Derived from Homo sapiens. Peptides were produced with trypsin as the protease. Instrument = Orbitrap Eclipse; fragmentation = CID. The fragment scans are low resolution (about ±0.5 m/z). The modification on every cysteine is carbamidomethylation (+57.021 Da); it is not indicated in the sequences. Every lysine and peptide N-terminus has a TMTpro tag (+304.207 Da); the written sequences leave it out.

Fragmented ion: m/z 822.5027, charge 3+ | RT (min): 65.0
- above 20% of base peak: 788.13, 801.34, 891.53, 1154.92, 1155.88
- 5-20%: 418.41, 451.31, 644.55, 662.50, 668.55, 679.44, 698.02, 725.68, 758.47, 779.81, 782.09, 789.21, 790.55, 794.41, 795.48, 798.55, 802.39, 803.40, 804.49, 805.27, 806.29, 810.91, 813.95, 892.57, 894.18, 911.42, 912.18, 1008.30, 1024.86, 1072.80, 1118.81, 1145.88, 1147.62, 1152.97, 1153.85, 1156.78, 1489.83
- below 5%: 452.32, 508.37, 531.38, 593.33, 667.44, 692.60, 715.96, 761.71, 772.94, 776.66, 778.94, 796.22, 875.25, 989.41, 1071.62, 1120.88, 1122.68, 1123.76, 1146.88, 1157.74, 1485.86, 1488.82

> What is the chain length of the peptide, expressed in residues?
15 residues in total.

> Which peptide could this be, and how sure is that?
{"LLIGNANAAKPDLDK": "99%"}

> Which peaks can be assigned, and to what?
451.31 [y1+ +K], 679.44 [y3+ +LD], 794.41 [y4+ +D], 891.53 [y5+ +P], 698.02 [y7++ +AK], 790.55 [y9++ +NA], 1024.86 [y14++], 418.41 [b1+ +L], 531.38 [b2+ +L], 644.55 [b3+ +I], 1071.62 [b8+], 788.13 [b10++ +AK], 894.18 [b12++ +PD], 1008.30 [b14++ +LD], 798.55 [b5-NH3+], 452.32 [y1+ M+1], 892.57 [y5+ M+1]

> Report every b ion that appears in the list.
b1, b2, b3, b8, b10, b12 and b14.

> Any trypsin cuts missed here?
None were missed.

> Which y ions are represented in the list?
y1, y3, y4, y5, y7, y9 and y14.